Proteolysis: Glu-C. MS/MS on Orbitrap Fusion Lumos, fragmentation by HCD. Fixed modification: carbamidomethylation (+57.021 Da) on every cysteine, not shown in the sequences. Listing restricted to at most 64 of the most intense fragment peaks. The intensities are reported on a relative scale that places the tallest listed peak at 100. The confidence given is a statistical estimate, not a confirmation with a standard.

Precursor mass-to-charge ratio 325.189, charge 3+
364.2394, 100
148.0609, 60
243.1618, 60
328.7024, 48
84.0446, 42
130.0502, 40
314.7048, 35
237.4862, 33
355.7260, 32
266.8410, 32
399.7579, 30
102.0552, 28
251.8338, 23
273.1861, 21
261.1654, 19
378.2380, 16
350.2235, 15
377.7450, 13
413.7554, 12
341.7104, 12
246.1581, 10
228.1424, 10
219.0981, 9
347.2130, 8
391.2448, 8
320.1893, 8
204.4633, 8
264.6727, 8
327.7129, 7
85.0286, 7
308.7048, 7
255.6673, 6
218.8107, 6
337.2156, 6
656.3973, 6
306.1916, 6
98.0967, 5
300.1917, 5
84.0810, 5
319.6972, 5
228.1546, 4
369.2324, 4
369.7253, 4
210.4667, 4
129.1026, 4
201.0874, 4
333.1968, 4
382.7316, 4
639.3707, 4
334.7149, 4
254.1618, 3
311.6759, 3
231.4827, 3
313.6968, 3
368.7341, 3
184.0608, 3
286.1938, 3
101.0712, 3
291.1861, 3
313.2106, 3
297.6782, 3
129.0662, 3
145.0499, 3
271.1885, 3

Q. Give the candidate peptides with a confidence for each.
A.
  RRKSQVAE	99%

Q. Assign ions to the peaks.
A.
  84.0446 imm. E-H2O
  84.0810 imm. K-NH3
  101.0712 imm. Q
  102.0552 imm. E
  130.0502 y1-H2O
  148.0609 y1
  201.0874 y2-H2O
  219.0981 y2
  255.6673 b4-H2O 2+
  264.6727 b4 2+
  313.2106 b2
  319.6972 b5-H2O 2+
  320.1893 b5-NH3 2+
  328.7024 b5 2+
  369.2324 b6-H2O 2+
  369.7253 b6-NH3 2+
  378.2380 b6 2+
  413.7554 b7 2+
  639.3707 b5-NH3
  656.3973 b5

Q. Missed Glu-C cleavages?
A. Missed sites: 0.

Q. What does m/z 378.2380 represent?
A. The ion at m/z 378.2380 is b6 2+, corresponding to the first 6 residues (RRKSQV), charge 2+.

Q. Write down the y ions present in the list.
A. y1 and y2.